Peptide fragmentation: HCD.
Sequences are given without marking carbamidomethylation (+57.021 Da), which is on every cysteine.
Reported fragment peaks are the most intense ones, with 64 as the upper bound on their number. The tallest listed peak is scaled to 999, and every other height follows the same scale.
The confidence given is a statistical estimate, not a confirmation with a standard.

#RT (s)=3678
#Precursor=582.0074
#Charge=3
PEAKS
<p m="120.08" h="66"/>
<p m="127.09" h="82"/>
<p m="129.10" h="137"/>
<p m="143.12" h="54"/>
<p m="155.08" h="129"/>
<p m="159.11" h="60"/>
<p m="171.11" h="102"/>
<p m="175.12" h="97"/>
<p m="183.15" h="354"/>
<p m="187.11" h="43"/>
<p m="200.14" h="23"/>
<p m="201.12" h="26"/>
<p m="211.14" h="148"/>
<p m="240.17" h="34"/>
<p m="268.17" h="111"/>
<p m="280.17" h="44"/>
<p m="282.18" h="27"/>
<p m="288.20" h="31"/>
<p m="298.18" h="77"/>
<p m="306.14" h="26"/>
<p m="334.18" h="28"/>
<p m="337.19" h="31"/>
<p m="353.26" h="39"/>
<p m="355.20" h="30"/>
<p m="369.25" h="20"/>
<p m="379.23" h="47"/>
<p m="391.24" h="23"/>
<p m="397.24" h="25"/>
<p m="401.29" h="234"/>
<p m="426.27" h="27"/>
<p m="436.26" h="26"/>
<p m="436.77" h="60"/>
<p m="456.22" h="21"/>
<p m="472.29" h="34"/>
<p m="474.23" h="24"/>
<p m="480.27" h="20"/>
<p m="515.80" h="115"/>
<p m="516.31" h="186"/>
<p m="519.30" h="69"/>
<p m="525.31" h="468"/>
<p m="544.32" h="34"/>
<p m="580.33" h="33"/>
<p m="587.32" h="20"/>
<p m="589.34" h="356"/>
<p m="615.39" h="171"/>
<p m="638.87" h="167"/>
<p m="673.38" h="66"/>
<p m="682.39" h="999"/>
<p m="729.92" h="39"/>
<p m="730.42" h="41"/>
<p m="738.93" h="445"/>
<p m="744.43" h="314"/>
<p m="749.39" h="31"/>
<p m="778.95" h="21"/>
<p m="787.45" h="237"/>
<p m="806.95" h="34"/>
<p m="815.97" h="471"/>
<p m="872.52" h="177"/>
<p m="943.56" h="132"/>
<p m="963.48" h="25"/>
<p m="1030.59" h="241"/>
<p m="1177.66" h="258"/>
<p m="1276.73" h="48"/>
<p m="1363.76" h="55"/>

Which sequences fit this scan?
1. LGPLSVFSAKNRWRL [0.99]

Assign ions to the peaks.
immonium F = 120.08 | int. GP-CO = 127.09 | a2+ = 143.12 | int. GP = 155.08 | int. SV-CO = 159.11 | b2+ = 171.11 | int. PL-CO = 183.15 | int. SV = 187.11 | int. AK = 200.14 | int. LS = 201.12 | int. PL = 211.14 | a3+ = 240.17 | b3+ = 268.17 | int. PLS-H2O = 280.17 | y2+ = 288.20 | int. PLS = 298.18 | int. FSA = 306.14 | int. SVF = 334.18 | int. GPLS = 355.20 | int. PLSV = 397.24 | y6++ = 436.77 | y7++ = 472.29 | y8++ = 515.80 | y13+++ = 525.31 | int. PLSVF = 544.32 | y9-H2O++ = 580.33 | y9++ = 589.34 | y10++ = 638.87 | y11-H2O++ = 673.38 | y11++ = 682.39 | y12-H2O++ = 729.92 | y12-H2O++ iso1 = 730.42 | y12++ = 738.93 | y5+ = 744.43 | y13++ = 787.45 | b14++ = 806.95 | y14++ = 815.97 | y6+ = 872.52 | y7+ = 943.56 | y8+ = 1030.59 | y9+ = 1177.66 | y10+ = 1276.73 | y11+ = 1363.76